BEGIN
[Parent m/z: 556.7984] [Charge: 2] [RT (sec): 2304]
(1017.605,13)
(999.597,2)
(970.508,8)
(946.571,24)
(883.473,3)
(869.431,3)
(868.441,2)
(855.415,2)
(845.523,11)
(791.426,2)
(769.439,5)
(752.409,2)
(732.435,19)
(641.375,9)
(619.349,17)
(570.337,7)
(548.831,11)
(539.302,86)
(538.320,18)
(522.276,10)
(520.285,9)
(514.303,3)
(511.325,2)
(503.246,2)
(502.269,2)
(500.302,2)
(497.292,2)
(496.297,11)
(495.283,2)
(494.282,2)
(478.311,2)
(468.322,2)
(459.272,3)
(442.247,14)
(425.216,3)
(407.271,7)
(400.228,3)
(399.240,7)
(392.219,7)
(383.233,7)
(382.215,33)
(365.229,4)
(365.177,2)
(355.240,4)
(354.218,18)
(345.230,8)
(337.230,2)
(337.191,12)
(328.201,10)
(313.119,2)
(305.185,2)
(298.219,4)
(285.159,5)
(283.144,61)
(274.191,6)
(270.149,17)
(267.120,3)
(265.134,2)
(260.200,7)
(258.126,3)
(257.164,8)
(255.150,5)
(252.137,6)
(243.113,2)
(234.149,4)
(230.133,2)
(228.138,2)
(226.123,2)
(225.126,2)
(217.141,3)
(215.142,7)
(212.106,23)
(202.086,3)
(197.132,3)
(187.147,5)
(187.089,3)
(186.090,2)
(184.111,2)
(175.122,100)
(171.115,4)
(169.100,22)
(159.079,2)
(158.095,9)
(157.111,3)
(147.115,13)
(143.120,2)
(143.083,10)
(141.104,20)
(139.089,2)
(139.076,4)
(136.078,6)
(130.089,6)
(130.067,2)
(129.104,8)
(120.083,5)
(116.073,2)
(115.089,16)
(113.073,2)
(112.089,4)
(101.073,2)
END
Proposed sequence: AASNQAYFIK
Confidence: very likely, 90%
Explained intensity: 17%; Species: Brochothrix thermosphacta; Measured neutral mass: 1111.582 Da; Residues whose order the peaks leave open: none
Fragment ions:
ion	m/z
y1	147.115
y2	260.200
y3	407.271
y4	570.337
y5	641.375
y6	769.439
y7	883.473
y7++	442.247
y8	970.508
b2	143.083
y1-H2O	129.104
y1-NH3	130.089
y6-NH3	752.409
b3-H2O	212.106
a2	115.089
immonium Q	101.073
immonium F	120.083
immonium Y	136.078

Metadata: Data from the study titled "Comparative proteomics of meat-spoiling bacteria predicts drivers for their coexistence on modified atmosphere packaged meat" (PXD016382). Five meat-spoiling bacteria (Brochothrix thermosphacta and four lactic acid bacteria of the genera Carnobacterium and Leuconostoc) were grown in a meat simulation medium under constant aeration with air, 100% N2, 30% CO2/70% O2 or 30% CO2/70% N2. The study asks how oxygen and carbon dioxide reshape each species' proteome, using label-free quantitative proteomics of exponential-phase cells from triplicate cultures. Sample conditions: material: bacterial cells; medium: meat simulation medium; time: exponential growth phase. Digest: trypsin. Acquisition: HCD on Q Exactive HF-X.